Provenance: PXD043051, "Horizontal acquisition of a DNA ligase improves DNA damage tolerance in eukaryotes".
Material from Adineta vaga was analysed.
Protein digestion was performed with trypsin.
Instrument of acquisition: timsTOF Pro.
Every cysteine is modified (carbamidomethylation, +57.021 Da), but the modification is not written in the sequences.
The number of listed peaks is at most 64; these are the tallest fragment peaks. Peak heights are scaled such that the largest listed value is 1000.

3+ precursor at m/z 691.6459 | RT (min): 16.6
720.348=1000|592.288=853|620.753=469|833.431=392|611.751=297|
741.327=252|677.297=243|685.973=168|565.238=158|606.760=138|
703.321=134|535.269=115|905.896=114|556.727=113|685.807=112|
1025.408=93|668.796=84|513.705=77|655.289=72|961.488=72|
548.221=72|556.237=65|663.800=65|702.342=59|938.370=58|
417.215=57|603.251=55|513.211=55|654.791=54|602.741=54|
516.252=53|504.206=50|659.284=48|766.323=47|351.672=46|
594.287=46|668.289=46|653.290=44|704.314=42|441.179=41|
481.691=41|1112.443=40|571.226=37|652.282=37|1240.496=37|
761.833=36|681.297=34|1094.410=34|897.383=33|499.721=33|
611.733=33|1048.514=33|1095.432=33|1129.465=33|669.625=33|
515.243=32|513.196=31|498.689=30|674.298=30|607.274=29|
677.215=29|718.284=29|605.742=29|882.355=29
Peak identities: {"y4": 535.27, "y5 +G": 592.29, "y6 +Q": 720.35, "y7 +I": 833.43, "y7²⁺": 417.22, "y8 +Q": 961.49, "y9 +S": 1048.51, "y16²⁺": 905.90, "b5": 652.28, "b6 +N": 766.32, "b7²⁺ +D": 441.18, "b8 +G": 938.37, "b9 +S": 1025.41, "b9²⁺": 513.21, "b10 +S": 1112.44, "b10²⁺": 556.73, "b11 +Q": 1240.50, "b11²⁺": 620.75, "b12²⁺ +I": 677.30, "b13²⁺ +Q": 741.33, "y6-H2O": 702.34, "y6-NH3": 703.32, "y6-H2O²⁺": 351.67, "y9-NH3²⁺": 516.25, "y16-NH3²⁺": 897.38, "b9-H2O²⁺": 504.21, "b10-H2O": 1094.41, "b10-NH3": 1095.43, "b10-NH3²⁺": 548.22, "b11-H2O²⁺": 611.75, "b12-H2O²⁺": 668.29, "precursor-NH3³⁺": 685.97}
Peptide matches:
1. VYDHHNDGSSQIQGSCIR 99%
Elemental formula: C84H129N29O31S; Monoisotopic mass: 2071.9130 Da; Explained intensity: 76%; Cleavages seen: 11 of 17; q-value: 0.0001; Residues whose order the peaks leave open: V1-Y2, D3-H5, S15-R18